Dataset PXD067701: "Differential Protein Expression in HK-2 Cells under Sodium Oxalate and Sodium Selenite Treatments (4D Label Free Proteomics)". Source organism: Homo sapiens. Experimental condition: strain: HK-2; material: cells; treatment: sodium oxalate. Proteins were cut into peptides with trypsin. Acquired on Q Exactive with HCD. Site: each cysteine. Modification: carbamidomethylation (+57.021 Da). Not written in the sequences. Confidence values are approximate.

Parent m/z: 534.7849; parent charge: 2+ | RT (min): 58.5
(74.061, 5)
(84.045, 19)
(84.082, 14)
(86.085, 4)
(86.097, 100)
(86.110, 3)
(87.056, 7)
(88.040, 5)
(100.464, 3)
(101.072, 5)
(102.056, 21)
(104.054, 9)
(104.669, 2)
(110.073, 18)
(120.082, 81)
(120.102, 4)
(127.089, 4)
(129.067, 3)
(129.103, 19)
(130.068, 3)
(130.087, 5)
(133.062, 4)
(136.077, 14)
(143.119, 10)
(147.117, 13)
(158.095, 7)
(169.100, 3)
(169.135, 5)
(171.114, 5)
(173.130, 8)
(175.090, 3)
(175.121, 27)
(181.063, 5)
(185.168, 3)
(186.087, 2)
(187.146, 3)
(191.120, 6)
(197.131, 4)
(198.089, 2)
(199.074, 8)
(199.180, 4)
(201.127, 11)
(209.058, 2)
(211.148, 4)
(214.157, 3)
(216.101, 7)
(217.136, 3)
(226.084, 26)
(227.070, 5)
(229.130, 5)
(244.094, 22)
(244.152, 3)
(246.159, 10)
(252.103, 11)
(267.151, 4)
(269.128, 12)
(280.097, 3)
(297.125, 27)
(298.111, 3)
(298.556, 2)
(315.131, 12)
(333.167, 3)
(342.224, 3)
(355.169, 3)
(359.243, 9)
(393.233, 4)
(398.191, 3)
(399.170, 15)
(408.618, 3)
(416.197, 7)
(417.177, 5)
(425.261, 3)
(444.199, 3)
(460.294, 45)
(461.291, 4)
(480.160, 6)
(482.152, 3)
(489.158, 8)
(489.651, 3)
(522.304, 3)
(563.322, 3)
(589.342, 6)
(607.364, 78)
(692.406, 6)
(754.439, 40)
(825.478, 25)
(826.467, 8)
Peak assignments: [(175.121, "y1"), (246.159, "y2"), (359.243, "y3"), (460.294, "y4"), (607.364, "y5"), (754.439, "y6"), (825.478, "y7"), (244.094, "b2"), (315.131, "b3"), (158.095, "y1-NH3"), (229.130, "y2-NH3"), (342.224, "y3-NH3"), (589.342, "y5-H2O"), (226.084, "b2-H2O"), (227.070, "b2-NH3"), (297.125, "b3-H2O"), (298.111, "b3-NH3"), (444.199, "b4-H2O"), (102.056, "a1"), (216.101, "a2"), (74.061, "imm T"), (84.045, "imm E-H2O"), (86.097, "imm L/I"), (87.056, "imm N"), (120.082, "imm F")]
Ranked matches:
  ENAFFTLAR, probability 99%
Theoretical neutral mass: 1067.5400 Da; Share of listed intensity explained: 63%; Bond coverage: 7 of 8; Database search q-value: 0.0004; Protein: Ras-related protein Rab-8A (RAB8A, P61006); Protein positions: 159-167; Species: Homo sapiens; Observed mass: 1067.555 Da; Cleavage: one end was not made by the enzyme; Residues the ladder does not order: E1-N2